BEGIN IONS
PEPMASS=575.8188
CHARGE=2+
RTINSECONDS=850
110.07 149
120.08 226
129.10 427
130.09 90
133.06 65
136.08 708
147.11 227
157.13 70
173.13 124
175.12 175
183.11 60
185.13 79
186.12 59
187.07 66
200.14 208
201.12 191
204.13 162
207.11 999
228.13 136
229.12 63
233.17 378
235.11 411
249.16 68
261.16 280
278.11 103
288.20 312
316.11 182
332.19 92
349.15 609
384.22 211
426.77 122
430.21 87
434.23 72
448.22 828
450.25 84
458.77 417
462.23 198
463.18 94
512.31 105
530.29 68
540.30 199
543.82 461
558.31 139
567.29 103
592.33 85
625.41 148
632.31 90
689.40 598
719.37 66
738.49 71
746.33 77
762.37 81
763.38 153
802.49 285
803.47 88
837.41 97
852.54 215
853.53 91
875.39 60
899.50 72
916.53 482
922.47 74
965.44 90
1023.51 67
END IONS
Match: AYNLLKPM(ox)GK
Reliability: very high, 99%
Other candidates: -
Modified residues: oxidation on M8; Calculated monoisotopic mass: 1149.6216 Da; Precursor error: +1.2 ppm; Explained intensity: 63%; Bonds covered: 7 of 9; Neutral mass: 1149.623 Da
Peak assignments: y1 at 147.11; y2 at 204.13; y4 at 448.22; y6 at 689.40; y7 at 802.49; y8 at 916.53; y8++ at 458.77; y9++ at 540.30; b2 at 235.11; b3 at 349.15; b4 at 462.23; y1-H2O at 129.10; y1-NH3 at 130.09; y2-H2O at 186.12; y4-CH4SO at 384.22; y7-CH4SO at 738.49; y8-NH3 at 899.50; y8-CH4SO++ at 426.77; a2 at 207.11; p-CH4SO++ at 543.82; internal-NL-CO at 200.14; internal-NL at 228.13; internal-YN at 278.11; Y immonium at 136.08

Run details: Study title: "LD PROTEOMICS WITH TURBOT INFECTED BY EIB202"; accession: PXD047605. Species sampled: Scophthalmus maximus. Experimental condition: material: liver lipid droplets; time: 48 hours post-injection; treatment: PBS injection (control). Cleavage enzyme: trypsin. Acquisition: HCD on Q Exactive HF.